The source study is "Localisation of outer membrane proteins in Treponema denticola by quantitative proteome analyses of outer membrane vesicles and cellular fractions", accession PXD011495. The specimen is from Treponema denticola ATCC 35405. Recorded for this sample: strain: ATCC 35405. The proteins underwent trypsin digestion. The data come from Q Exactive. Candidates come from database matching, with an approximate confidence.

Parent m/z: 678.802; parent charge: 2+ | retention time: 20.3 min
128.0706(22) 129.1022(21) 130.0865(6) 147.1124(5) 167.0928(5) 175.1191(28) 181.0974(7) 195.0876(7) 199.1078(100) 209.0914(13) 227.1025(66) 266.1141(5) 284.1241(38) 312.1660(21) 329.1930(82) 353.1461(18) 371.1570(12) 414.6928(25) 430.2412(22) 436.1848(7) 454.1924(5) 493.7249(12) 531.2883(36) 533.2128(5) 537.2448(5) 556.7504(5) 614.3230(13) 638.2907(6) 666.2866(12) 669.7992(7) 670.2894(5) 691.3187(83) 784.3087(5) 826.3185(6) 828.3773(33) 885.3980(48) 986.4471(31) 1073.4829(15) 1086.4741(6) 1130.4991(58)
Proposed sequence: [Delta:H(2)C(2)]-EAGSTGHC[Carbamidomethyl]TTPGR [strong, 90%]
Bond coverage: 10 of 12
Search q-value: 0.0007
Protein match: Large ribosomal subunit protein uL3 (rplC, Q73PN1)
Location: 139-151
Taxon: Treponema denticola
Observed mass: 1355.589 Da
Residues the ladder does not order: E1-A2, P11-G12
Peak assignments: {"a1": 128.0706, "int(GH-CO)": 167.0928, "y1": 175.1191, "int(GH)": 195.0876, "a2": 199.1078, "b2-H2O": 209.0914, "b2": 227.1025, "b3-H2O": 266.1141, "b3": 284.1241, "y3-NH3": 312.1660, "y3": 329.1930, "b4-H2O": 353.1461, "b4": 371.1570, "y7(2+)": 414.6928, "y4": 430.2412, "b5-H2O": 454.1924, "y9(2+)": 493.7249, "y5": 531.2883, "y10(2+)": 537.2448, "y11-H2O(2+)": 556.7504, "a7": 638.2907, "b7": 666.2866, "parent-H2O(2+)": 669.7992, "parent-NH3(2+)": 670.2894, "y6": 691.3187, "b8": 826.3185, "y7": 828.3773, "y8": 885.3980, "y9": 986.4471, "y10": 1073.4829, "y11": 1130.4991}